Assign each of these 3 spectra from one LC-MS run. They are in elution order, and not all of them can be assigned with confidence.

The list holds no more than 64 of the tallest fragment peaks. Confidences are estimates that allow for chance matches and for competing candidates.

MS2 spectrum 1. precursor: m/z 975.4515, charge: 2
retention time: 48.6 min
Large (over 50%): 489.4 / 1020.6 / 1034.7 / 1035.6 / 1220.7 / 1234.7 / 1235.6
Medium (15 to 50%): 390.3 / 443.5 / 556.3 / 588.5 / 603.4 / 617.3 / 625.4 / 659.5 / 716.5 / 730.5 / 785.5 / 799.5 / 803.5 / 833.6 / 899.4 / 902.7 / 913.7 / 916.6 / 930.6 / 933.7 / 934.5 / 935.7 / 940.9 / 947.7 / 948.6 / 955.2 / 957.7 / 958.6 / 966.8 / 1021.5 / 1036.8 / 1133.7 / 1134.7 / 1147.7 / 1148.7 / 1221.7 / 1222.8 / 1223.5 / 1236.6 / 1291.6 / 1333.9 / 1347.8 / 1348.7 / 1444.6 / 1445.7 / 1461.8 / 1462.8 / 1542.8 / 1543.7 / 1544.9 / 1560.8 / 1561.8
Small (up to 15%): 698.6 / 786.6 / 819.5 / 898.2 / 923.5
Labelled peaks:
390.3	y3
489.4	y4
588.5	y5
659.5	y6
833.6	y7
947.7	y8
1034.7	y9
1147.7	y10
1234.7	y11
1347.8	y12
603.4	b5
716.5	b6
803.5	b7
916.6	b8
1291.6	b11
1461.8	b13
1560.8	b14
785.5	b7-H2O
1542.8	b14-H2O
966.8	parent-H2O++
786.6	b7-H2O isotope
1035.6	y9 isotope
1148.7	y10 isotope
1235.6	y11 isotope
1348.7	y12 isotope
1462.8	b13 isotope
1543.7	b14-H2O isotope
1561.8	b14 isotope
Peptide: C(+57.02)PTDELSLSNC(+71.04)AVVNEK (likely)

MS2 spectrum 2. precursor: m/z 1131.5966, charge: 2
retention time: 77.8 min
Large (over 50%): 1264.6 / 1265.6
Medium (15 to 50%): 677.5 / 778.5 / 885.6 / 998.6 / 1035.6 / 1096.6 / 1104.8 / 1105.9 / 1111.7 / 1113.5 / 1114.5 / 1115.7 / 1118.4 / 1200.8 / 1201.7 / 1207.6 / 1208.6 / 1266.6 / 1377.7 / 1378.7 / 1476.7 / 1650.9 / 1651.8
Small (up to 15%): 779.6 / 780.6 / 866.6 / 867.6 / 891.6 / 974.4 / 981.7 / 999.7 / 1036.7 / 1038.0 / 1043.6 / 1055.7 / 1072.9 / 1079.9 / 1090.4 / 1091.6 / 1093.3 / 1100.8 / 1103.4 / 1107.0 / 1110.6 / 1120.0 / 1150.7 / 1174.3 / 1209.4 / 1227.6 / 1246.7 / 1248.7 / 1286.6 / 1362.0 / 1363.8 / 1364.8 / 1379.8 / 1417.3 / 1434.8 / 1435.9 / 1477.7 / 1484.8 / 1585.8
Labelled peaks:
677.5	y6
778.5	y7
891.6	y8
1035.6	y10
1150.7	y11
1207.6	y12
1264.6	y13
1377.7	y14
1476.7	y15
1650.9	y16
885.6	b8
998.6	b9
1055.7	b10
1227.6	b12
1484.8	b15
1585.8	b16
779.6	y7 isotope
999.7	b9 isotope
1036.7	y10 isotope
1265.6	y13 isotope
1378.7	y14 isotope
1477.7	y15 isotope
1651.8	y16 isotope
Peptide: LGITNLC(+71.04)VIGGDGSLTGANLFR (possible)

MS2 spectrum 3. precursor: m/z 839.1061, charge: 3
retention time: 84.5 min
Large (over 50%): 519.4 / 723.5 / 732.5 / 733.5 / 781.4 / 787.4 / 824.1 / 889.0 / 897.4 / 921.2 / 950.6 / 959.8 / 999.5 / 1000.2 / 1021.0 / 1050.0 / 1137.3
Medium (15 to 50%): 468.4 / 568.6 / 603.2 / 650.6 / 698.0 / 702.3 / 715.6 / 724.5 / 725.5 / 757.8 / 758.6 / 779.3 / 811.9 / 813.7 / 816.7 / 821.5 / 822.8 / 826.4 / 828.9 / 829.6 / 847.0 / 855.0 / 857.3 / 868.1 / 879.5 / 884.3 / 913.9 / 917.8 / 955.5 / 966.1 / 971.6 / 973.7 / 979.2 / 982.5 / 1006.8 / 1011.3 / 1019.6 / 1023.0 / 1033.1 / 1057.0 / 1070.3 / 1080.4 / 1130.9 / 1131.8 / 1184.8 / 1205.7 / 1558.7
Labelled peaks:
519.4	y5
732.5	y7
715.6	y14++
897.4	y17++
1011.3	y19++
723.5	b7
971.6	b9
779.3	b15++
1184.8	y12-NH3
724.5	b7 isotope
Peptide: GVPQIEVTFDIDAN(+0.98)GILNVSAVDK (possible); or GVPQIEVTFDIDANGILN(+0.98)VSAVDK (unlikely)

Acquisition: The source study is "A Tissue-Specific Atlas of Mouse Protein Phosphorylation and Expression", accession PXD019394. Sample from Mus musculus. Sample conditions: run type: fraction series; material: brain; extract: whole proteome, in-gel tryptic digest; fraction: 6. Protease for the digest: trypsin. Setup: LTQ Orbitrap, CID. Fragment tolerance: 0.5 m/z.